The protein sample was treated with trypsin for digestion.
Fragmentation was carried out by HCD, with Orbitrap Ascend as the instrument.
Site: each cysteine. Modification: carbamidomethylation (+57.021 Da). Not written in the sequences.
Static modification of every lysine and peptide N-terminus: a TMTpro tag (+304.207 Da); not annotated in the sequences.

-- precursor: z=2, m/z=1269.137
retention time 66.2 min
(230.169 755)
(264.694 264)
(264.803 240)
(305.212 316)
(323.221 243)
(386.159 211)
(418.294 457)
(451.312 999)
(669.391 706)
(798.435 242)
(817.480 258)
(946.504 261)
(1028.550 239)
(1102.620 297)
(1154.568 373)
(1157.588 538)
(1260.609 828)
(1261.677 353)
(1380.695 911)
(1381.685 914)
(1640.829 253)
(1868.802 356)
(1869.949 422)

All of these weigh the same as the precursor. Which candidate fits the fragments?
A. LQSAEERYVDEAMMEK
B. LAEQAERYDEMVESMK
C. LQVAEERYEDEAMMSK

Answer: B (LAEQAERYDEMVESMK). Matched b and y ions per candidate: 2 for A, 10 for B and 3 for C.

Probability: 99%
Identified fragments: 451.312 = y1 | 1380.695 = b9 | 669.391 = y3 | 1157.588 = y7 | 418.294 = b1 | 305.212 = whole tag | 1102.620 = b7 | 946.504 = b6 | 817.480 = b5 | 798.435 = y4 | 1028.550 = y6